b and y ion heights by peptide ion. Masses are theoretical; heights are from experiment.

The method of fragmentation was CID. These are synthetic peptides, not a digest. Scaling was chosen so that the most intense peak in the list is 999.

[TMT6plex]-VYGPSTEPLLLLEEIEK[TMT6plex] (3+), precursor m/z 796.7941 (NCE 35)
(329.24,101) [b1] (376.28,623) [y1] (438.75,14) [y5++] (492.30,101) [b2] (505.32,999) [y2] (549.32,29) [b3] (608.37,14) [y8++] (618.40,333) [y3]
(646.38,72) [b4] (664.92,145) [y9++] (713.44,29) [y10++] (733.41,43) [b5] (747.45,246) [y4] (777.96,101) [y11++] (834.46,43) [b6] (876.49,188) [y5]
(949.04,29) [y15++] (963.50,188) [b7] (989.57,87) [y6] (1102.66,29) [y7] (1173.64,43) [b9] (1286.72,145) [b10] (1328.82,14) [y9] (1399.80,145) [b11]
(1512.89,58) [b12]

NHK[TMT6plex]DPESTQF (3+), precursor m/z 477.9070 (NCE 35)
(166.09,200) [y1] (294.14,24) [y2] (305.19,12) [b3++] (362.70,118) [b4++] (395.19,71) [y3] (411.23,59) [b5++] (519.26,118) [b7++] (569.79,259) [b8++]
(590.81,24) [y8++] (633.82,999) [b9++] (708.32,24) [y6] (724.39,12) [b4]

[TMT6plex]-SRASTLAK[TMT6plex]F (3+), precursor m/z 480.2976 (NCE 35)
(166.09,80) [y1] (237.16,220) [b2++] (272.67,60) [b3++] (316.19,100) [b4++] (317.20,40) [b1] (366.71,260) [b5++] (404.76,20) [y5++] (423.26,260) [b6++]
(448.28,40) [y6++] (458.77,320) [b7++] (473.30,60) [b2] (523.34,879) [y2] (544.34,40) [b3] (561.85,20) [y8++] (594.38,999) [y3] (631.37,40) [b4]
(637.40,100) [b8++] (707.47,300) [y4] (732.42,20) [b5] (808.51,100) [y5] (845.50,40) [b6] (895.55,60) [y6] (916.54,100) [b7] (966.58,60) [y7]

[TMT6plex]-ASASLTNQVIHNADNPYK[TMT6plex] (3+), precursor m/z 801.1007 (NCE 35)
(301.21,36) [b1] (376.28,178) [y1] (388.24,24) [b2] (459.28,48) [b3] (468.75,24) [y6++] (525.77,24) [y7++] (539.34,59) [y2] (546.31,119) [b4]
(594.30,202) [y8++] (636.39,440) [y3] (650.85,83) [y9++] (659.39,143) [b5] (676.38,345) [b11++] (700.38,83) [y10++] (733.40,452) [b12++] (750.43,500) [y4]
(760.44,214) [b6] (764.41,95) [y11++] (768.92,999) [b13++] (821.43,12) [y12++] (826.43,559) [b14++] (865.46,178) [y5] (871.95,36) [y13++] (874.48,155) [b7]
(883.46,440) [b15++] (928.50,36) [y14++] (931.98,36) [b16++] (936.50,214) [y6] (972.01,36) [y15++] (1002.54,155) [b8] (1007.53,24) [y16++] (1013.51,95) [b17++]
(1050.54,345) [y7] (1101.61,250) [b9] (1187.60,190) [y8] (1214.69,333) [b10] (1300.68,71) [y9] (1351.75,12) [b11] (1399.75,12) [y10]